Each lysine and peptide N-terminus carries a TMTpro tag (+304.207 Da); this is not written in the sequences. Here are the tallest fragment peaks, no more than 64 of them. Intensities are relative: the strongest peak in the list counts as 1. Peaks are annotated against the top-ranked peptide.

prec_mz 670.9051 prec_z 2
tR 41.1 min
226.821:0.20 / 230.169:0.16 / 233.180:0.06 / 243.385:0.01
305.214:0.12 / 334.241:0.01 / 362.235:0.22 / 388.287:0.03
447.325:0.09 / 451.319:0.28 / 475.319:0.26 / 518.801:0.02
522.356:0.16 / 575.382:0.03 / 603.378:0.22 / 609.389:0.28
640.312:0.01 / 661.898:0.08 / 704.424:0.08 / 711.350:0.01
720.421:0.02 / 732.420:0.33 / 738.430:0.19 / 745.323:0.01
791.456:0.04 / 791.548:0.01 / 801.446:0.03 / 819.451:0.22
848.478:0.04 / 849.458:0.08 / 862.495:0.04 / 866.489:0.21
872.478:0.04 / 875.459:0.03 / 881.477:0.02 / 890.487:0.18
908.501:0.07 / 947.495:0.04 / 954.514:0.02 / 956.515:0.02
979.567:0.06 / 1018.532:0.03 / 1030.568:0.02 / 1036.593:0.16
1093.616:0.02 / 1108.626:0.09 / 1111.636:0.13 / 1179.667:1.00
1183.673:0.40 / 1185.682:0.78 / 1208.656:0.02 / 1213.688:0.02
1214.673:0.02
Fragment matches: y1 +K at 451.32, y2 +A at 522.36, y3 +S at 609.39, y4 +E at 738.43, y5 +Q at 866.49, y6 +I at 979.57, b1 +G at 362.24, b2 +I at 475.32, b3 +Q at 603.38, b4 +E at 732.42, b5 +S at 819.45, b6 +A at 890.49, y4-H2O at 720.42, y5-H2O at 848.48, y5-NH3 at 849.46, b5-H2O at 801.45, b6-H2O at 872.48, a1 at 334.24, a2 at 447.33, a3 at 575.38, a4 at 704.42, a5 at 791.46, a6 at 862.50, precursor-H2O²⁺ at 661.90, cleaved tag at 305.21
Putative peptide: GIQESAK
ID confidence: near certain, 99%
Chemical formula: C46[13C]14H103N11[15N]4O18 | Mass error: -0.0 ppm | Bond coverage: 6 of 6 | Order taken from the database: none

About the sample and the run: The peptides come from proteins digested with trypsin. Data acquired on Orbitrap Fusion Lumos.